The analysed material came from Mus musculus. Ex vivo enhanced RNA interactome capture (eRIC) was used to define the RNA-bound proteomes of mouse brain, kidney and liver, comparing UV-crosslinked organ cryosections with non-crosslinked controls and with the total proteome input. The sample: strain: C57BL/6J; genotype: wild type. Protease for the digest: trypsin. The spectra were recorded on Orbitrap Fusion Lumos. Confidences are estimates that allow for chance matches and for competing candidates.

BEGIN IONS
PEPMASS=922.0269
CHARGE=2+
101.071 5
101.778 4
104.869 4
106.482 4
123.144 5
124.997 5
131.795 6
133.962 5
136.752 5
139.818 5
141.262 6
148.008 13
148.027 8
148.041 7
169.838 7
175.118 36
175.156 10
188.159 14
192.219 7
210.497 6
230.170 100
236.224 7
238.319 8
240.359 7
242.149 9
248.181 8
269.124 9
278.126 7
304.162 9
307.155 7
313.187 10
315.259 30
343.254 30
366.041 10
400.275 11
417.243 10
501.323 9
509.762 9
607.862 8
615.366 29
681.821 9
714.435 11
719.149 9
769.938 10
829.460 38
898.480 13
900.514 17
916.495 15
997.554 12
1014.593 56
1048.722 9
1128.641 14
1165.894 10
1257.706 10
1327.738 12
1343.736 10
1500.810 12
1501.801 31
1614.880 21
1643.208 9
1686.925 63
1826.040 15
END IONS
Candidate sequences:
1) [TMT6plex]-LGTNVDSVLQAVIER	0.99
Protein match: Translation factor Guf1, mitochondrial (Guf1, Q8C3X4) | Taxon: Mus musculus | Measured neutral mass: 1842.039 Da
Peak assignments: 101.07: immonium Q, 175.12: y1, 230.17: cleaved tag, 304.16: y2, 313.19: int. LQA, 315.26: a1, 343.25: b1, 400.28: b2, 417.24: y3, 501.32: b3, 615.37: b4, 714.44: b5, 829.46: b6, 898.48: b7-H2O, 916.50: b7, 997.55: b8-H2O, 1014.59: y9, 1128.64: b9, 1327.74: b11, 1500.81: y14